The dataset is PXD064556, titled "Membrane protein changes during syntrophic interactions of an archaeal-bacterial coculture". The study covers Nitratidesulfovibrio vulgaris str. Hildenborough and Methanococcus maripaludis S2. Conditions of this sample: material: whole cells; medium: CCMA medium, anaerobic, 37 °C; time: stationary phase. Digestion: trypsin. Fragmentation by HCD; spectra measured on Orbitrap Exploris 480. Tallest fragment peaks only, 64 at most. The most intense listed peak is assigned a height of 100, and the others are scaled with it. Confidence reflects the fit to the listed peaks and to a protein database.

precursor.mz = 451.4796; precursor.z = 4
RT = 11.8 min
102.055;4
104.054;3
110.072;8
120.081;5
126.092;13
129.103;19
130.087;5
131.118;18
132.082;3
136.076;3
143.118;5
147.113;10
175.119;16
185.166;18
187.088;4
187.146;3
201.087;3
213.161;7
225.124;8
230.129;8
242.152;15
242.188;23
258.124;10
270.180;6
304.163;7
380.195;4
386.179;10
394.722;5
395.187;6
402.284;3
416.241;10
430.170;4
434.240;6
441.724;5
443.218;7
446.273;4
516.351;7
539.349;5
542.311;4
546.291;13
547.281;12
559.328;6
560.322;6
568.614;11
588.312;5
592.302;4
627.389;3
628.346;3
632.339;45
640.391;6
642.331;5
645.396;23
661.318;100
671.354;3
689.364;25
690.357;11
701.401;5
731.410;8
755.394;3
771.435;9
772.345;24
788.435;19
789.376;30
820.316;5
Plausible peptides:
1. VGGDKM[Oxidation]DEAIMTHVKR: 80%
2. VGGDKMDEAIM[Oxidation]THVKR: 10%
Source protein: Cell shape-determining protein MreB (mreB-1, Q72DZ0)
Protein's organism: Nitratidesulfovibrio vulgaris
Measured neutral mass: 1801.889 Da
Peak labels (top candidate): imm. E (102.055), imm. M (104.054), imm. H (110.072), a(2) (129.103), y(1) (175.119), y(3) (402.284), y(4) (539.349), y(15)^3+ (568.614), y(5) (640.391), y(6) (771.435)